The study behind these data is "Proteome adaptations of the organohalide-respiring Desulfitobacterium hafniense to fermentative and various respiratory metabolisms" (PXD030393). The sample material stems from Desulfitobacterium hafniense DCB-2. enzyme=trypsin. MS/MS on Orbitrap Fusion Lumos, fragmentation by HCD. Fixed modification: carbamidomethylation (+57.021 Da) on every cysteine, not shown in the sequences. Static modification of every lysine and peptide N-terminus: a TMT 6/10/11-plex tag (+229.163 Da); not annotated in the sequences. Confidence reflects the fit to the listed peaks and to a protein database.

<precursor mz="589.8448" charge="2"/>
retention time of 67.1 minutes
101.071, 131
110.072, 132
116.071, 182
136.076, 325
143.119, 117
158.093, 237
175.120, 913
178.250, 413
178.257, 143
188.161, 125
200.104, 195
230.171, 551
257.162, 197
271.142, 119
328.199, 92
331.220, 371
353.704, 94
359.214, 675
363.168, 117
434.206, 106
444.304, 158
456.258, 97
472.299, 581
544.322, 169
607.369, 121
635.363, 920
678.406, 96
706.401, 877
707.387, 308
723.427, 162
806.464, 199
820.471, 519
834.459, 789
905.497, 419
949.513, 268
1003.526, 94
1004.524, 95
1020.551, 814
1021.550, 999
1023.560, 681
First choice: EIYAQAVR (confident)
PTMs: only the fixed ones
Monoisotopic mass: 1177.6658 Da
Protein: Arsenite-activated ATPase ArsA (Dhaf_1189, B8G132)
Organism: Desulfitobacterium hafniense
Assignments: 175.120 is y1; 544.322 is y5; 707.387 is y6; 820.471 is y7; 359.214 is b1; 472.299 is b2; 635.363 is b3; 706.401 is b4; 834.459 is b5; 905.497 is b6; 158.093 is y1-NH3; 257.162 is y2-NH3; 328.199 is y3-NH3; 456.258 is y4-NH3; 331.220 is a1; 444.304 is a2; 607.369 is a3; 678.406 is a4; 806.464 is a5; 200.104 is internal AQ; 271.142 is internal AQA; 363.168 is internal YAQ; 434.206 is internal YAQA; 101.071 is imm(Q); 136.076 is imm(Y); 230.171 is whole tag